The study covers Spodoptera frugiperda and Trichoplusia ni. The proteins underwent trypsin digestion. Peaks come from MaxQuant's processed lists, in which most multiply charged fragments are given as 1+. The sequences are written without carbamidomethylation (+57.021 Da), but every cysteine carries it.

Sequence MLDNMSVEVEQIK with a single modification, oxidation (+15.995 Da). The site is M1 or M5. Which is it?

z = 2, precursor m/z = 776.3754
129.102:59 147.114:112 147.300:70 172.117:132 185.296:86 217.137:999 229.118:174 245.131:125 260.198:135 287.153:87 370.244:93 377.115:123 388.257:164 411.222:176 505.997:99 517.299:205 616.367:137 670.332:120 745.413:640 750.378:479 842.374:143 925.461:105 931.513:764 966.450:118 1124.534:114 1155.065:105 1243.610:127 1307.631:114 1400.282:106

Localization to M5 is in line with b2 at 245.131 and y11 at 1307.631; localization to M1 is not. Site = M5; peptide = MLDNM[Oxidation]SVEVEQIK.

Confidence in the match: 99%
Ion assignments:
| m/z | ion |
|---|---|
| 147.114 | y1 |
| 260.198 | y2 |
| 388.257 | y3 |
| 517.299 | y4 |
| 616.367 | y5 |
| 745.413 | y6 |
| 931.513 | y8 |
| 1307.631 | y11 |
| 245.131 | b2 |
| 129.102 | y1-H2O |
| 370.244 | y3-H2O |
| 217.137 | a2 |
| 229.118 | internal LD |
| 377.115 | internal DNM[Oxidation] |